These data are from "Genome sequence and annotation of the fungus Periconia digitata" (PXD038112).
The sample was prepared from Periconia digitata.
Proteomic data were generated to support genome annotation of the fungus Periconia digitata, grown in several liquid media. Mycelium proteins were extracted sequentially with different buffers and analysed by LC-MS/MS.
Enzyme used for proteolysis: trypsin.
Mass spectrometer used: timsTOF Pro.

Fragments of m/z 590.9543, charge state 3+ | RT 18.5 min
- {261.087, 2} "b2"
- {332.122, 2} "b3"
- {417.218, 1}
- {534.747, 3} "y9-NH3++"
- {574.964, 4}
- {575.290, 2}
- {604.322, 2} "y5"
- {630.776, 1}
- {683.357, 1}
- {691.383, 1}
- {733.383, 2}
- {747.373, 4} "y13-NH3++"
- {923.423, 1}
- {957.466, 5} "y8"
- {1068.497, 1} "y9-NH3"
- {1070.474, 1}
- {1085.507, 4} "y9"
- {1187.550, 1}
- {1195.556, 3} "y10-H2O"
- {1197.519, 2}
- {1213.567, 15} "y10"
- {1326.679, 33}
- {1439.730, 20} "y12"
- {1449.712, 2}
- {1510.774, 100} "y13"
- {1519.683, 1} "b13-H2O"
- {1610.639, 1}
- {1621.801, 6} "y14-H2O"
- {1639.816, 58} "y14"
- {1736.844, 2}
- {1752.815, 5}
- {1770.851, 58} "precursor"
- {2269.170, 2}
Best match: MEALLQQHSEELQSK [99%]
Modifications: none
Elemental formula: C74H123N21O27S
Backbone bonds with an ion: 7 of 14
Protein: Uncharacterized protein (PDIGIT_LOCUS4824, A0A9W4XNP3)
Location: 669-683
Organism: Periconia digitata
Measured neutral mass: 1769.841 Da